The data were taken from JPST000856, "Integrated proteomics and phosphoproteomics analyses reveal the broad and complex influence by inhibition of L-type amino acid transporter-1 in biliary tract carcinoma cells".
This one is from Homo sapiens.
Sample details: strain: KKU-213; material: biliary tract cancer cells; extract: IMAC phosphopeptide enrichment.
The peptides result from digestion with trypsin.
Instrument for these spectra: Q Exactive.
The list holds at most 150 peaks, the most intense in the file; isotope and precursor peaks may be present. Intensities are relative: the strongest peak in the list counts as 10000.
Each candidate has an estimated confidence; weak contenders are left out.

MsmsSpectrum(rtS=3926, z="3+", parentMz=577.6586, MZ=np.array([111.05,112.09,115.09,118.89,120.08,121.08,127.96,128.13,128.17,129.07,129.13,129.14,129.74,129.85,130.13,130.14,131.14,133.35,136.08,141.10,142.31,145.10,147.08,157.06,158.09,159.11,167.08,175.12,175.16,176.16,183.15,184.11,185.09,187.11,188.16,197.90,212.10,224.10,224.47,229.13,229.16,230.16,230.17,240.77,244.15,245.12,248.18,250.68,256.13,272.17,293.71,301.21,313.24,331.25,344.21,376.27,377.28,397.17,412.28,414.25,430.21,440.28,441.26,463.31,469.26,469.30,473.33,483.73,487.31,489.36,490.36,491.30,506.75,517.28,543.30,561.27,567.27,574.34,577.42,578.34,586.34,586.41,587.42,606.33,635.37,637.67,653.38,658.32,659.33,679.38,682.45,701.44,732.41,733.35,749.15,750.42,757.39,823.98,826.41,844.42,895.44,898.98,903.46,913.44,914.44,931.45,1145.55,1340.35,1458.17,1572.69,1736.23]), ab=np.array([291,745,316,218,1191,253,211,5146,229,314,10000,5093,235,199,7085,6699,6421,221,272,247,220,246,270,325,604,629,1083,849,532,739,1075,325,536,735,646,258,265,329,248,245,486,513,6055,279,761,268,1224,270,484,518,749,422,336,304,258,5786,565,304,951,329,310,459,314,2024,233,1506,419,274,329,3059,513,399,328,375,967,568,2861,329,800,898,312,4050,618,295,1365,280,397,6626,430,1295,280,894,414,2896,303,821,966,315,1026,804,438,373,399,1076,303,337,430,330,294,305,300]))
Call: [+229.1629]-PSEDVSSVDPLK[+229.1629] (confident, 99%)
Chemical formula: C70[13C]8H129N15[15N]2O26
Calculated mass: 1729.9504 Da
Precursor mass error: +2.1 ppm
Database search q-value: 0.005
Protein's organism: Homo sapiens
Stretches of unproven order: P1-S2
Peak annotations: 128.13 = reporter; 129.13 = reporter; 129.14 = reporter; 130.13 = reporter; 130.14 = reporter; 131.14 = reporter; 230.17 = tag ion; 293.71 = y3(2+); 376.27 = y1; 377.28 = y1 13C; 414.25 = b2; 489.36 = y2; 490.36 = y2 13C; 543.30 = b3; 586.41 = y3; 587.42 = y3 13C; 658.32 = b4; 659.33 = b4 13C; 701.44 = y4; 757.39 = b5; 826.41 = b6-H2O; 844.42 = b6; 903.46 = a7; 913.44 = b7-H2O; 914.44 = b7-H2O 13C; 931.45 = b7; 1145.55 = b9